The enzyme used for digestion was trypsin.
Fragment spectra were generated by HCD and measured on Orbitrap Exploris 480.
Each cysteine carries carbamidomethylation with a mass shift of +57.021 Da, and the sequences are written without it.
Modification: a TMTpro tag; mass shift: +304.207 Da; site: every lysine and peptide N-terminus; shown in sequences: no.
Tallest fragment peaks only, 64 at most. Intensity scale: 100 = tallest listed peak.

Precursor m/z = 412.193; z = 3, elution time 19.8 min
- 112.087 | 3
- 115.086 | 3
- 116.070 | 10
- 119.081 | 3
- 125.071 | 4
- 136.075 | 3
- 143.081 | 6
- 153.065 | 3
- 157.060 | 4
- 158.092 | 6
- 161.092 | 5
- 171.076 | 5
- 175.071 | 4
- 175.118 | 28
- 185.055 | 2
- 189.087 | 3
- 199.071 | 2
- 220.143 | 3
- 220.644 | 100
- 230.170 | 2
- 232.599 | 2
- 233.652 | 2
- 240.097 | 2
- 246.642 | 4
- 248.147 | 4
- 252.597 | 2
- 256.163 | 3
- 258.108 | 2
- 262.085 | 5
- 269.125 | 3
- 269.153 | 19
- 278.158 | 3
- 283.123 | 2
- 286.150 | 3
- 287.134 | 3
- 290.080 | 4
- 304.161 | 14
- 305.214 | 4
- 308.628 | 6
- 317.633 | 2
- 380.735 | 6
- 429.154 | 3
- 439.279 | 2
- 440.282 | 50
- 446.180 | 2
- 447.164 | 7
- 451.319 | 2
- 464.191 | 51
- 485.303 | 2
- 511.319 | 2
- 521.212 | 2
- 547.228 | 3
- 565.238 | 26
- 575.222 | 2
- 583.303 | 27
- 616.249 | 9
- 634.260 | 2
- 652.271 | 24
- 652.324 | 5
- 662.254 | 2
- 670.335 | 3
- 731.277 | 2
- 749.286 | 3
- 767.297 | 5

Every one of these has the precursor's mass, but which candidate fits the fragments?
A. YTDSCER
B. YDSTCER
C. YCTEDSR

B
The number of matched b and y ions is 5 for A, 10 for B and 2 for C.

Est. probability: 0.99
Marked peaks: {"464.19": "y3", "440.28": "a1", "175.12": "y1", "583.30": "b2", "565.24": "y4", "652.27": "y5", "304.16": "y2", "447.16": "y3-NH3", "158.09": "y1-NH3", "171.08": "int ST-H2O", "767.30": "y6", "262.09": "int TC", "652.32": "b3-H2O", "161.09": "int ST-CO", "305.21": "intact tag", "290.08": "int CE", "112.09": "R-NH3 immonium", "136.08": "Y immonium", "749.29": "y6-H2O", "670.34": "b3", "286.15": "y2-H2O", "287.13": "y2-NH3", "189.09": "int ST", "547.23": "y4-H2O", "634.26": "y5-H2O", "317.63": "y5-H2O^2+", "232.60": "y3^2+", "283.12": "y4^2+", "446.18": "y3-H2O"}